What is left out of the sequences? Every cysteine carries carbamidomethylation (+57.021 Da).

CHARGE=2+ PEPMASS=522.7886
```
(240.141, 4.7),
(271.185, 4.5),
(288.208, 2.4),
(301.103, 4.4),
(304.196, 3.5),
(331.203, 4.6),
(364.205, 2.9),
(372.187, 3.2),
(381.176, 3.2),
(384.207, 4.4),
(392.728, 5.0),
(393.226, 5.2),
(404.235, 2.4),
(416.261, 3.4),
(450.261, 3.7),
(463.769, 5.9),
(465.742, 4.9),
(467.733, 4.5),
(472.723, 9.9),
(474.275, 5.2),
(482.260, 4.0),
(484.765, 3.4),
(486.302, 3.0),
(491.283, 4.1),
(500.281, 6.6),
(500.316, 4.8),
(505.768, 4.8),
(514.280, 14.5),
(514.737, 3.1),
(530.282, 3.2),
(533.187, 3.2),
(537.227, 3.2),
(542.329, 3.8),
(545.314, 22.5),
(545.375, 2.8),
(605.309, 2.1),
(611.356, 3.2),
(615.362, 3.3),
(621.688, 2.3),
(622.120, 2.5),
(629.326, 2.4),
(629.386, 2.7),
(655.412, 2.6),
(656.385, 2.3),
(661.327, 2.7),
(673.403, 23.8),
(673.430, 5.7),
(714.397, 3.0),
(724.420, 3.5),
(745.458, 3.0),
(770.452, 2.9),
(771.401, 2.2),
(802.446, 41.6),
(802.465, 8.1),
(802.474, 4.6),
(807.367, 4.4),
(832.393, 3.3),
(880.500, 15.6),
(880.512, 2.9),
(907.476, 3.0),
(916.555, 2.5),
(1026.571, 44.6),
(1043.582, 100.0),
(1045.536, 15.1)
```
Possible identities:
1. EIEKEQIR (0.50)
2. EIEKEQLR (0.50)
Leucine and isoleucine cannot be told apart here.
Peak assignments for the first candidate: 288.208 y2 +IR, 545.314 y4 +EQ, 673.403 y5 +K, 802.446 y6 +E, 372.187 b3 +EIE, 500.281 b4 +K, 629.326 b5 +E, 271.185 y2-NH3, 656.385 y5-NH3, 392.728 y6-H2O++, 514.280 parent-NH3++

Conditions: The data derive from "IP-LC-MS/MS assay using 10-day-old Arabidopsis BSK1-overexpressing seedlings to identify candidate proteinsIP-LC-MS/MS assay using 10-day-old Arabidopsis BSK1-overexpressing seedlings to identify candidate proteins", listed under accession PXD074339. The biological material was derived from Arabidopsis thaliana. Seedling proteins extracted in sucrose/Tris buffer, anti-GFP magnetic bead immunoprecipitation, DTT reduction, iodoacetamide alkylation, trypsin digestion; Easy-nLC 1200 coupled to timsTOF Pro LC-MS/MS. Sample conditions: material: seedlings; time: 10 days; extract: anti-GFP immunoprecipitation. The peptides result from digestion with trypsin. Data were collected with CID fragmentation on timsTOF Pro.